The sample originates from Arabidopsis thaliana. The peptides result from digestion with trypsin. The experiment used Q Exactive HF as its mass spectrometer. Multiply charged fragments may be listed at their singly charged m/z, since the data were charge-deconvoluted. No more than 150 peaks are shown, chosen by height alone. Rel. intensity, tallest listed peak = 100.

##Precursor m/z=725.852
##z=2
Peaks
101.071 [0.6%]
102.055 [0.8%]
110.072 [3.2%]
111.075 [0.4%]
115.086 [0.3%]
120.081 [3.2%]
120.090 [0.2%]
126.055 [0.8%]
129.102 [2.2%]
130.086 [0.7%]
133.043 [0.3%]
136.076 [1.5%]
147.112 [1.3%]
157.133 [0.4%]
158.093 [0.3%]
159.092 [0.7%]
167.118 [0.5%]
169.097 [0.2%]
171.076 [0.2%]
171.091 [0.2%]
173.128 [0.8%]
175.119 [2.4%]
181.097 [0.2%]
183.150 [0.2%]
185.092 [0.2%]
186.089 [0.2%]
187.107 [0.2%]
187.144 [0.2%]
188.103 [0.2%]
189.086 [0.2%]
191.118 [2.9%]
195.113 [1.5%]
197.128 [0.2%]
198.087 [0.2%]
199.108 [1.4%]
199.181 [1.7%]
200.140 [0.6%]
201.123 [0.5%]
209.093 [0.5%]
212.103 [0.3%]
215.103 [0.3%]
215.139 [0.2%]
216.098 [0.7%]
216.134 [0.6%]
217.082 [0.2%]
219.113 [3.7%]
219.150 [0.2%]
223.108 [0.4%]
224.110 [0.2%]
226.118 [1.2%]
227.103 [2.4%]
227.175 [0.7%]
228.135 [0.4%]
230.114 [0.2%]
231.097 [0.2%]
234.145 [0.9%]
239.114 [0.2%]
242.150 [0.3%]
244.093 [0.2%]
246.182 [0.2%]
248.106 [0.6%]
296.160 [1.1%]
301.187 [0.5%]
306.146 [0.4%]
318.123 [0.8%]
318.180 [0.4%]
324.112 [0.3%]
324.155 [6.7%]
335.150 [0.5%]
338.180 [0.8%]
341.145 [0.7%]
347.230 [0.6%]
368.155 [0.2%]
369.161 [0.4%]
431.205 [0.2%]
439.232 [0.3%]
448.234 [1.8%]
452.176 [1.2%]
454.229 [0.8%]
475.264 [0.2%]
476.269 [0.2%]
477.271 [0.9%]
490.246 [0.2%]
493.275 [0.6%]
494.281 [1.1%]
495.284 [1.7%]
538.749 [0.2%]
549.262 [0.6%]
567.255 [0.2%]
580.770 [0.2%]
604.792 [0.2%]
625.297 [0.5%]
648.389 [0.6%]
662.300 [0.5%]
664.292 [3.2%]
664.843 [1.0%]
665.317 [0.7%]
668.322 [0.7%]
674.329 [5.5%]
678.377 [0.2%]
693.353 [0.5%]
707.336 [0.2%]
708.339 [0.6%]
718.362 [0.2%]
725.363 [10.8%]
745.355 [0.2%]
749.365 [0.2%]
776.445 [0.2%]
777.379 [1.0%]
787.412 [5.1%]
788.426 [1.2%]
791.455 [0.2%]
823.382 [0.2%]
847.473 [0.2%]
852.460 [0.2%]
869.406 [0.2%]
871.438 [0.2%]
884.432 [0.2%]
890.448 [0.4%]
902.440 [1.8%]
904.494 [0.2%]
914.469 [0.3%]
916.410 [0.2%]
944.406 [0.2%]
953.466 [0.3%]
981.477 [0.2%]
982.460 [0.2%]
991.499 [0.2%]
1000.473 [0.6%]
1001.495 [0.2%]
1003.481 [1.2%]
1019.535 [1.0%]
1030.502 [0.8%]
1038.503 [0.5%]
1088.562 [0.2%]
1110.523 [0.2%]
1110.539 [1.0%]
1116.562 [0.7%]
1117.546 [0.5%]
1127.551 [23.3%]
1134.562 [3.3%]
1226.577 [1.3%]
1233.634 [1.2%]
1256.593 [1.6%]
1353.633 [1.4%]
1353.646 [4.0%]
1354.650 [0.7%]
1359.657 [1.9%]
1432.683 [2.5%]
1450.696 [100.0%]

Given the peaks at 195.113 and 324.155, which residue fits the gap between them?
Peak-to-peak difference 129.042; matches glutamate (E), residue mass 129.043.

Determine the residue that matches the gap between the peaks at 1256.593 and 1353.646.
The distance between the peaks is 97.053, which fits the residue mass of proline (P), 97.053.

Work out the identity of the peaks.
175.119 y1, 335.150 y2, 448.234 y3, 674.329 y5, 787.412 y6, 902.440 y7, 1030.502 y8, 1127.551 y9, 1256.593 y10, 1353.646 y11, 195.113 b2, 324.155 b3, 549.262 b5, 664.292 b6, 777.379 b7, 1003.481 b9, 1116.562 b10, 158.093 y1-17, 318.123 y2-17, 431.205 y3-17, 884.432 y7-18, 1110.523 y9-17, 668.322 y11-18(2+), 306.146 b3-18, 167.118 a2, 296.160 a3, 1088.562 a10, 1450.696 precursor, 341.145 int PQD, 454.229 int PQDL, 101.071 immonium Q, 102.055 immonium E, 133.043 immonium C(cam), 1354.650 y11 M+1

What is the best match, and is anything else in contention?
PPEPQDLPEIC(cam)R
Estimated probability: 0.99

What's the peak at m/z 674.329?
Identity of m/z 674.329: y5 - the last 5 residues (PEICR), charge 1+.

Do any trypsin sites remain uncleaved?
Count: 0.